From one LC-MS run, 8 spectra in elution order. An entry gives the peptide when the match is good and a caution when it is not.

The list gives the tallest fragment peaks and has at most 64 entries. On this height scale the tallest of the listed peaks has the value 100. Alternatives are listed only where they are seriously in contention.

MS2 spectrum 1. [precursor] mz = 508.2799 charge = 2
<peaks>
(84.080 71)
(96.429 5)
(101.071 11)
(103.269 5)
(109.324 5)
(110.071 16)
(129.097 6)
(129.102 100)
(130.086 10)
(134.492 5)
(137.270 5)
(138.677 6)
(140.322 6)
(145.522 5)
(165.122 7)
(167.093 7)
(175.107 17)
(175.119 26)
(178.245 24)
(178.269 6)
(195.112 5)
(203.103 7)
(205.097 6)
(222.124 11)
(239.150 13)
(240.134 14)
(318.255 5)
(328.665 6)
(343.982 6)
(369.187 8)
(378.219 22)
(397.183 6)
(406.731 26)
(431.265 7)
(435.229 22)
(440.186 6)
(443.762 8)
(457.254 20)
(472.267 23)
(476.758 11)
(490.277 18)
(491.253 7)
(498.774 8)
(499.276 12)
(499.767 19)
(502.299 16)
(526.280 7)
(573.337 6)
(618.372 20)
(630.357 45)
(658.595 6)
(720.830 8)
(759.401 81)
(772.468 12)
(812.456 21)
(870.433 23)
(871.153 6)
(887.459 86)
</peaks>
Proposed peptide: KQEGAALE[+14.0157]R - 85%
Molecular formula: C42H74N14O15
Calculated monoisotopic mass: 1014.5458 Da
Matched peaks:
<peaks>
(84.080 71) [imm K-NH3]
(96.429 5) [?]
(101.071 11) [imm Q]
(103.269 5) [?]
(109.324 5) [?]
(110.071 16) [?]
(129.097 6) [?]
(129.102 100) [?]
(130.086 10) [?]
(134.492 5) [?]
(137.270 5) [?]
(138.677 6) [?]
(140.322 6) [?]
(145.522 5) [?]
(165.122 7) [?]
(167.093 7) [?]
(175.107 17) [?]
(175.119 26) [y1]
(178.245 24) [?]
(178.269 6) [?]
(195.112 5) [?]
(203.103 7) [?]
(205.097 6) [?]
(222.124 11) [?]
(239.150 13) [b2-H2O]
(240.134 14) [b2-NH3]
(318.255 5) [?]
(328.665 6) [?]
(343.982 6) [?]
(369.187 8) [?]
(378.219 22) [?]
(397.183 6) [?]
(406.731 26) [?]
(431.265 7) [y3]
(435.229 22) [y8-H2O++]
(440.186 6) [?]
(443.762 8) [?]
(457.254 20) [?]
(472.267 23) [?]
(476.758 11) [?]
(490.277 18) [?]
(491.253 7) [?]
(498.774 8) [?]
(499.276 12) [prec-H2O++]
(499.767 19) [prec-NH3++]
(502.299 16) [y4]
(526.280 7) [?]
(573.337 6) [y5]
(618.372 20) [?]
(630.357 45) [y6]
(658.595 6) [?]
(720.830 8) [?]
(759.401 81) [y7]
(772.468 12) [?]
(812.456 21) [?]
(870.433 23) [y8-NH3]
(871.153 6) [?]
(887.459 86) [y8]
</peaks>

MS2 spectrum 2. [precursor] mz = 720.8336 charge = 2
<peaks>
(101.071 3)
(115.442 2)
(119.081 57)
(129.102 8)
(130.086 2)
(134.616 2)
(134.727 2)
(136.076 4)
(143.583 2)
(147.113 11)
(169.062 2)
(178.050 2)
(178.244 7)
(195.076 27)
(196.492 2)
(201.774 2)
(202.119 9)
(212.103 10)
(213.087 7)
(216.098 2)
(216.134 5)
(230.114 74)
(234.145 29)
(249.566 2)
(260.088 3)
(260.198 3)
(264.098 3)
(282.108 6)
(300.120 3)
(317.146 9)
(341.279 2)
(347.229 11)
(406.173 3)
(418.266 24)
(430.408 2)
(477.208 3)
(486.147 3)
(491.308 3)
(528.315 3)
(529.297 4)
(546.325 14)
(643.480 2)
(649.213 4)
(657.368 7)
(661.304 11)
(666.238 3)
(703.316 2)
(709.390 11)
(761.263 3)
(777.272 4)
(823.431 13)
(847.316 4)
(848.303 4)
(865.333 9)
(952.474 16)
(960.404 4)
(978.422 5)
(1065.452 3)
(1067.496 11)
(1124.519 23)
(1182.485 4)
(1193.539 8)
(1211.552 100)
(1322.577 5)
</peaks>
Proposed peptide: TQSGDENYQALSK - 99%
Molecular formula: C59H93N17O25
Calculated monoisotopic mass: 1439.6529 Da
Matched peaks:
<peaks>
(101.071 3) [imm Q]
(115.442 2) [?]
(119.081 57) [?]
(129.102 8) [y1-H2O]
(130.086 2) [y1-NH3]
(134.616 2) [?]
(134.727 2) [?]
(136.076 4) [imm Y]
(143.583 2) [?]
(147.113 11) [y1]
(169.062 2) [?]
(178.050 2) [?]
(178.244 7) [?]
(195.076 27) [?]
(196.492 2) [?]
(201.774 2) [?]
(202.119 9) [a2]
(212.103 10) [b2-H2O]
(213.087 7) [b2-NH3]
(216.098 2) [int. QS]
(216.134 5) [y2-H2O]
(230.114 74) [b2]
(234.145 29) [y2]
(249.566 2) [?]
(260.088 3) [int. SGD]
(260.198 3) [?]
(264.098 3) [?]
(282.108 6) [?]
(300.120 3) [b3-NH3]
(317.146 9) [b3]
(341.279 2) [?]
(347.229 11) [y3]
(406.173 3) [int. NYQ]
(418.266 24) [y4]
(430.408 2) [?]
(477.208 3) [int. NYQA]
(486.147 3) [?]
(491.308 3) [?]
(528.315 3) [y5-H2O]
(529.297 4) [y5-NH3]
(546.325 14) [y5]
(643.480 2) [?]
(649.213 4) [?]
(657.368 7) [?]
(661.304 11) [y12-H2O++]
(666.238 3) [?]
(703.316 2) [?]
(709.390 11) [y6]
(761.263 3) [?]
(777.272 4) [?]
(823.431 13) [y7]
(847.316 4) [?]
(848.303 4) [?]
(865.333 9) [?]
(952.474 16) [y8]
(960.404 4) [?]
(978.422 5) [?]
(1065.452 3) [?]
(1067.496 11) [y9]
(1124.519 23) [y10]
(1182.485 4) [?]
(1193.539 8) [y11-H2O]
(1211.552 100) [y11]
(1322.577 5) [y12-NH3]
</peaks>

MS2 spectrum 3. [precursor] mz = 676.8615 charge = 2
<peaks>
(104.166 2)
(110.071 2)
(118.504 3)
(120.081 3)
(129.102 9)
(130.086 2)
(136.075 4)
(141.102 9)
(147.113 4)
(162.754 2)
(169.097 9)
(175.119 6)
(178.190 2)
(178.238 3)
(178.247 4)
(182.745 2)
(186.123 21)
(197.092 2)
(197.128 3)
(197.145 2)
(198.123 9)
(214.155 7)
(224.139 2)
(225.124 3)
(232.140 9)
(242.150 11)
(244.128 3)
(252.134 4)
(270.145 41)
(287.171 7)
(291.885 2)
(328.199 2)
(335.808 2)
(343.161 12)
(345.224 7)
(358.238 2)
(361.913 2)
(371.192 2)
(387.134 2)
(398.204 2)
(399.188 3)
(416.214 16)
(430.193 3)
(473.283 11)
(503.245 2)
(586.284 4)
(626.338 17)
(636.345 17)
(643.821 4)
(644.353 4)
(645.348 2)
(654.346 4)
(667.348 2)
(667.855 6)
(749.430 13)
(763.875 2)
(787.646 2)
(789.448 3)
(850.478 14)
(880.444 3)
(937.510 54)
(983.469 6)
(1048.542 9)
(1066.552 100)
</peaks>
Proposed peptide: TK[+57.0215]ESTLYQIGR - 75%
Matched peaks:
<peaks>
(104.166 2) [?]
(110.071 2) [?]
(118.504 3) [?]
(120.081 3) [?]
(129.102 9) [?]
(130.086 2) [?]
(136.075 4) [imm Y]
(141.102 9) [?]
(147.113 4) [?]
(162.754 2) [?]
(169.097 9) [?]
(175.119 6) [y1]
(178.190 2) [?]
(178.238 3) [?]
(178.247 4) [?]
(182.745 2) [?]
(186.123 21) [?]
(197.092 2) [?]
(197.128 3) [?]
(197.145 2) [?]
(198.123 9) [?]
(214.155 7) [int. QI-CO]
(224.139 2) [?]
(225.124 3) [?]
(232.140 9) [y2]
(242.150 11) [int. QI]
(244.128 3) [?]
(252.134 4) [?]
(270.145 41) [b2-NH3]
(287.171 7) [b2]
(291.885 2) [?]
(328.199 2) [y3-NH3]
(335.808 2) [?]
(343.161 12) [?]
(345.224 7) [y3]
(358.238 2) [?]
(361.913 2) [?]
(371.192 2) [?]
(387.134 2) [?]
(398.204 2) [b3-H2O]
(399.188 3) [b3-NH3]
(416.214 16) [b3]
(430.193 3) [?]
(473.283 11) [y4]
(503.245 2) [b4]
(586.284 4) [b5-H2O]
(626.338 17) [y10++]
(636.345 17) [y5]
(643.821 4) [?]
(644.353 4) [?]
(645.348 2) [?]
(654.346 4) [?]
(667.348 2) [?]
(667.855 6) [prec-H2O++]
(749.430 13) [y6]
(763.875 2) [?]
(787.646 2) [?]
(789.448 3) [?]
(850.478 14) [y7]
(880.444 3) [b7]
(937.510 54) [y8]
(983.469 6) [?]
(1048.542 9) [y9-H2O]
(1066.552 100) [y9]
</peaks>

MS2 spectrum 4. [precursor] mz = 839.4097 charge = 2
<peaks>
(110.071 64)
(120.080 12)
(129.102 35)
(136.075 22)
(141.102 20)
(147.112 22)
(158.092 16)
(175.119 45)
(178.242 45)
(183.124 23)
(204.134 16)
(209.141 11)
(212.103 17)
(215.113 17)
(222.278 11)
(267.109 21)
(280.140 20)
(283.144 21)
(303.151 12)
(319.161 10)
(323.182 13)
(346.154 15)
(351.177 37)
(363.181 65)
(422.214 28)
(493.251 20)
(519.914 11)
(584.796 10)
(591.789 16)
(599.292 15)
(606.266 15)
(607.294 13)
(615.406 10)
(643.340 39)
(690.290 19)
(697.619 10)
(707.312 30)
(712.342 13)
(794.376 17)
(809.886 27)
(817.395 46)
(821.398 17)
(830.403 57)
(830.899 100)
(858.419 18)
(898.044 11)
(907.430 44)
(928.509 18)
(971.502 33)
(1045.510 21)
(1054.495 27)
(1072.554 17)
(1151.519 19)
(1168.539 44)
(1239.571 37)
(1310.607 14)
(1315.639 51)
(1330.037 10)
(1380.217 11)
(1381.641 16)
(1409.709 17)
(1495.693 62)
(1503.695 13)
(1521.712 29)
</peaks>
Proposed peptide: [+26.0157]-RGGAAANFSITGGEMGR - 90%
Calculated monoisotopic mass: 1676.8053 Da
Matched peaks:
<peaks>
(110.071 64) [?]
(120.080 12) [imm F]
(129.102 35) [?]
(136.075 22) [?]
(141.102 20) [?]
(147.112 22) [?]
(158.092 16) [y1-NH3]
(175.119 45) [y1]
(178.242 45) [?]
(183.124 23) [b1]
(204.134 16) [?]
(209.141 11) [?]
(212.103 17) [?]
(215.113 17) [y2-NH3]
(222.278 11) [?]
(267.109 21) [?]
(280.140 20) [b3-NH3]
(283.144 21) [?]
(303.151 12) [?]
(319.161 10) [?]
(323.182 13) [?]
(346.154 15) [y3-NH3]
(351.177 37) [b4-NH3]
(363.181 65) [y3]
(422.214 28) [b5-NH3]
(493.251 20) [b6-NH3]
(519.914 11) [?]
(584.796 10) [b13-H2O++]
(591.789 16) [?]
(599.292 15) [?]
(606.266 15) [y6]
(607.294 13) [b7-NH3]
(615.406 10) [?]
(643.340 39) [?]
(690.290 19) [y7-NH3]
(697.619 10) [?]
(707.312 30) [y7]
(712.342 13) [?]
(794.376 17) [?]
(809.886 27) [?]
(817.395 46) [?]
(821.398 17) [?]
(830.403 57) [prec-H2O++]
(830.899 100) [prec-NH3++]
(858.419 18) [b9]
(898.044 11) [?]
(907.430 44) [y9]
(928.509 18) [?]
(971.502 33) [b10]
(1045.510 21) [?]
(1054.495 27) [y10]
(1072.554 17) [b11]
(1151.519 19) [y11-NH3]
(1168.539 44) [y11]
(1239.571 37) [y12]
(1310.607 14) [y13]
(1315.639 51) [b14]
(1330.037 10) [?]
(1380.217 11) [?]
(1381.641 16) [y14]
(1409.709 17) [?]
(1495.693 62) [y16]
(1503.695 13) [b16]
(1521.712 29) [?]
</peaks>

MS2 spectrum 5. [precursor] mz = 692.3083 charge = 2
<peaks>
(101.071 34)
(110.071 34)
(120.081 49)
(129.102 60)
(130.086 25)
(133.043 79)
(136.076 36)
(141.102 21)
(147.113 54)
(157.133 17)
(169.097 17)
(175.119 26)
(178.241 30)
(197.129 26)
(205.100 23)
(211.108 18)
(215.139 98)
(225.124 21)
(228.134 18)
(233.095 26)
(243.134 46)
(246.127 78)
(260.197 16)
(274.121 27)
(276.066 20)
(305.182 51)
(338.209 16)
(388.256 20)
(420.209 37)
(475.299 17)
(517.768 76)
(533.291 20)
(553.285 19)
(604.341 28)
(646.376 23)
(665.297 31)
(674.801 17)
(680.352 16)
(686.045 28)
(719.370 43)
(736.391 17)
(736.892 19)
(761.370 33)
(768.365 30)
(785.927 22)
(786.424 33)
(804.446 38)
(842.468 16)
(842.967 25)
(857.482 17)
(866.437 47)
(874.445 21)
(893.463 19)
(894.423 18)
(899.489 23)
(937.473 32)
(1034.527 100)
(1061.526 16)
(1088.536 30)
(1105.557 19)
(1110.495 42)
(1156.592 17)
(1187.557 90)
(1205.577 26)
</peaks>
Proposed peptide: C[+57.0215]LSEFEDN[+0.9840]GAIK - 75%
Matched peaks:
<peaks>
(101.071 34) [?]
(110.071 34) [?]
(120.081 49) [imm F]
(129.102 60) [y1-H2O]
(130.086 25) [y1-NH3]
(133.043 79) [a1]
(136.076 36) [?]
(141.102 21) [?]
(147.113 54) [y1]
(157.133 17) [?]
(169.097 17) [?]
(175.119 26) [?]
(178.241 30) [?]
(197.129 26) [?]
(205.100 23) [?]
(211.108 18) [?]
(215.139 98) [?]
(225.124 21) [?]
(228.134 18) [?]
(233.095 26) [?]
(243.134 46) [?]
(246.127 78) [a2]
(260.197 16) [y2]
(274.121 27) [b2]
(276.066 20) [?]
(305.182 51) [?]
(338.209 16) [?]
(388.256 20) [y4]
(420.209 37) [?]
(475.299 17) [?]
(517.768 76) [?]
(533.291 20) [?]
(553.285 19) [?]
(604.341 28) [?]
(646.376 23) [?]
(665.297 31) [?]
(674.801 17) [?]
(680.352 16) [?]
(686.045 28) [?]
(719.370 43) [?]
(736.391 17) [?]
(736.892 19) [?]
(761.370 33) [?]
(768.365 30) [?]
(785.927 22) [?]
(786.424 33) [?]
(804.446 38) [?]
(842.468 16) [?]
(842.967 25) [?]
(857.482 17) [?]
(866.437 47) [?]
(874.445 21) [?]
(893.463 19) [?]
(894.423 18) [y8]
(899.489 23) [?]
(937.473 32) [?]
(1034.527 100) [?]
(1061.526 16) [?]
(1088.536 30) [?]
(1105.557 19) [?]
(1110.495 42) [y10]
(1156.592 17) [?]
(1187.557 90) [?]
(1205.577 26) [y11-H2O]
</peaks>

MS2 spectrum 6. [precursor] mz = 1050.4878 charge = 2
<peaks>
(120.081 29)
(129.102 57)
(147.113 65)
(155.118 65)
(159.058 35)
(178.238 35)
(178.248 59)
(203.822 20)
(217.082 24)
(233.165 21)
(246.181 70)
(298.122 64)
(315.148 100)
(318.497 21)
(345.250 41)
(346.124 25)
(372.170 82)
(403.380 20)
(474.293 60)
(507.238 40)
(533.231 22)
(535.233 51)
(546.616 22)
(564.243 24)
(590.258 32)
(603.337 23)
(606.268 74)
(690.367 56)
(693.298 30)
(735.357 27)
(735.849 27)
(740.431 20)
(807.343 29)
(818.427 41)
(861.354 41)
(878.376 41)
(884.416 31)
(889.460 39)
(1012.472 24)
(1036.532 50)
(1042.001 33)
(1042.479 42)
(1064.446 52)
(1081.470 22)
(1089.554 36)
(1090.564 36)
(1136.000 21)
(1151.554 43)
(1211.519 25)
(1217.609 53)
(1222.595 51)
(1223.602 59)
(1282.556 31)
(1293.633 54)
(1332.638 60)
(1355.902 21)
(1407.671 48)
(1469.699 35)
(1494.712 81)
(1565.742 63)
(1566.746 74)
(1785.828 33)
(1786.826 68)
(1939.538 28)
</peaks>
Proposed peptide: [+26.0157]-C[+57.0215]KGYASNAADFAQSEEVVK - 90%
Calculated monoisotopic mass: 2098.9630 Da
Matched peaks:
<peaks>
(120.081 29) [imm F]
(129.102 57) [y1-H2O]
(147.113 65) [y1]
(155.118 65) [?]
(159.058 35) [a1]
(178.238 35) [?]
(178.248 59) [?]
(203.822 20) [?]
(217.082 24) [int. SE]
(233.165 21) [?]
(246.181 70) [y2]
(298.122 64) [b2-NH3]
(315.148 100) [b2]
(318.497 21) [?]
(345.250 41) [y3]
(346.124 25) [int. SEE]
(372.170 82) [b3]
(403.380 20) [?]
(474.293 60) [y4]
(507.238 40) [a4]
(533.231 22) [?]
(535.233 51) [b4]
(546.616 22) [?]
(564.243 24) [?]
(590.258 32) [?]
(603.337 23) [y5]
(606.268 74) [b5]
(690.367 56) [y6]
(693.298 30) [b6]
(735.357 27) [?]
(735.849 27) [?]
(740.431 20) [?]
(807.343 29) [b7]
(818.427 41) [y7]
(861.354 41) [b8-NH3]
(878.376 41) [b8]
(884.416 31) [y17-H2O++]
(889.460 39) [y8]
(1012.472 24) [?]
(1036.532 50) [y9]
(1042.001 33) [?]
(1042.479 42) [?]
(1064.446 52) [b10]
(1081.470 22) [?]
(1089.554 36) [?]
(1090.564 36) [?]
(1136.000 21) [?]
(1151.554 43) [y10]
(1211.519 25) [b11]
(1217.609 53) [?]
(1222.595 51) [y11]
(1223.602 59) [y11 isotope]
(1282.556 31) [b12]
(1293.633 54) [y12]
(1332.638 60) [?]
(1355.902 21) [?]
(1407.671 48) [y13]
(1469.699 35) [?]
(1494.712 81) [y14]
(1565.742 63) [y15]
(1566.746 74) [y15 isotope]
(1785.828 33) [y17]
(1786.826 68) [y17 isotope]
(1939.538 28) [?]
</peaks>

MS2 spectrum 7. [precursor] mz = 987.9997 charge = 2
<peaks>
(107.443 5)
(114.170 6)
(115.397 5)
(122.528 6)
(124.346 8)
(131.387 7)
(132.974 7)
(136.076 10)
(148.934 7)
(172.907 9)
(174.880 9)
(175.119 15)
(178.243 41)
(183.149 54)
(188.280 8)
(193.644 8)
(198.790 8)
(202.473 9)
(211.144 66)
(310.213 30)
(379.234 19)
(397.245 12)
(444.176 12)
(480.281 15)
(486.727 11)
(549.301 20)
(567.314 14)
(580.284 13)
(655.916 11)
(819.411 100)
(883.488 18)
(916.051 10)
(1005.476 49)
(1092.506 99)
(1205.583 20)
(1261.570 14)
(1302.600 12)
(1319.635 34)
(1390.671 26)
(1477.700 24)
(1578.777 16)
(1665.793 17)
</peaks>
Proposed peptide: [+26.0157]-AIVSTSANISGEPAAQNYR - 75%
Matched peaks:
<peaks>
(107.443 5) [?]
(114.170 6) [?]
(115.397 5) [?]
(122.528 6) [?]
(124.346 8) [?]
(131.387 7) [?]
(132.974 7) [?]
(136.076 10) [imm Y]
(148.934 7) [?]
(172.907 9) [?]
(174.880 9) [?]
(175.119 15) [y1]
(178.243 41) [?]
(183.149 54) [a2]
(188.280 8) [?]
(193.644 8) [?]
(198.790 8) [?]
(202.473 9) [?]
(211.144 66) [b2]
(310.213 30) [b3]
(379.234 19) [b4-H2O]
(397.245 12) [b4]
(444.176 12) [?]
(480.281 15) [b5-H2O]
(486.727 11) [?]
(549.301 20) [?]
(567.314 14) [b6-H2O]
(580.284 13) [y4]
(655.916 11) [?]
(819.411 100) [y7]
(883.488 18) [b9]
(916.051 10) [?]
(1005.476 49) [y9]
(1092.506 99) [y10]
(1205.583 20) [y11]
(1261.570 14) [?]
(1302.600 12) [y12-NH3]
(1319.635 34) [y12]
(1390.671 26) [y13]
(1477.700 24) [y14]
(1578.777 16) [?]
(1665.793 17) [y16]
</peaks>

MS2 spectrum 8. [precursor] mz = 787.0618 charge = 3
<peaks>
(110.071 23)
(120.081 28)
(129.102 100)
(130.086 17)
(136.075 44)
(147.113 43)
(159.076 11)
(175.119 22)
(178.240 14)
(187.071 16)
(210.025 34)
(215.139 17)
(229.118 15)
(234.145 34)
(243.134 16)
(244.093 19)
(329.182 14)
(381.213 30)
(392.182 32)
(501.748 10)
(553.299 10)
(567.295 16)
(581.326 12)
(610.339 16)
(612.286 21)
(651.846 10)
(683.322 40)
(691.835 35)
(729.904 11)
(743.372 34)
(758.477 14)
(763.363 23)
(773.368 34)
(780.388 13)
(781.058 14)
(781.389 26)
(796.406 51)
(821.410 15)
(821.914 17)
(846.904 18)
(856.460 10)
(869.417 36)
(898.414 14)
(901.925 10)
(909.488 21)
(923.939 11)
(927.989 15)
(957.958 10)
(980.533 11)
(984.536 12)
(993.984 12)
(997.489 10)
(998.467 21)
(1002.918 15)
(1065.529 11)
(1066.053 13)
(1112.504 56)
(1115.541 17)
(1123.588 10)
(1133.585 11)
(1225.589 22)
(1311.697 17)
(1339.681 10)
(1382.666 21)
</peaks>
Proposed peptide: KTEQEFKEILNEC[+57.0215]QSLFSK at M+1 - 99%
Molecular formula: C103H164N26O35S
Calculated monoisotopic mass: 2357.1573 Da
Matched peaks:
<peaks>
(110.071 23) [?]
(120.081 28) [imm F]
(129.102 100) [y1-H2O]
(130.086 17) [y1-NH3]
(136.075 44) [?]
(147.113 43) [y1]
(159.076 11) [?]
(175.119 22) [?]
(178.240 14) [?]
(187.071 16) [?]
(210.025 34) [?]
(215.139 17) [?]
(229.118 15) [?]
(234.145 34) [y2]
(243.134 16) [?]
(244.093 19) [?]
(329.182 14) [int. QSL]
(381.213 30) [y3]
(392.182 32) [?]
(501.748 10) [b8-H2O++]
(553.299 10) [?]
(567.295 16) [b9++]
(581.326 12) [y5]
(610.339 16) [?]
(612.286 21) [?]
(651.846 10) [?]
(683.322 40) [?]
(691.835 35) [?]
(729.904 11) [?]
(743.372 34) [?]
(758.477 14) [?]
(763.363 23) [b6]
(773.368 34) [?]
(780.388 13) [?]
(781.058 14) [prec-NH3+++]
(781.389 26) [prec-NH3+++ isotope]
(796.406 51) [?]
(821.410 15) [?]
(821.914 17) [?]
(846.904 18) [?]
(856.460 10) [?]
(869.417 36) [y7]
(898.414 14) [?]
(901.925 10) [?]
(909.488 21) [?]
(923.939 11) [b15-H2O++]
(927.989 15) [?]
(957.958 10) [?]
(980.533 11) [?]
(984.536 12) [?]
(993.984 12) [?]
(997.489 10) [?]
(998.467 21) [y8]
(1002.918 15) [?]
(1065.529 11) [?]
(1066.053 13) [?]
(1112.504 56) [y9]
(1115.541 17) [y18++]
(1123.588 10) [?]
(1133.585 11) [b9]
(1225.589 22) [y10]
(1311.697 17) [?]
(1339.681 10) [?]
(1382.666 21) [?]
</peaks>

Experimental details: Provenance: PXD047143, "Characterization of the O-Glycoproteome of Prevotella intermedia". Sample species: Prevotella intermedia ATCC 25611 = DSM 20706. Sample conditions: strain: ATCC 25611. Digestion enzyme: trypsin. Fragmentation by HCD; spectra measured on Orbitrap Fusion Lumos.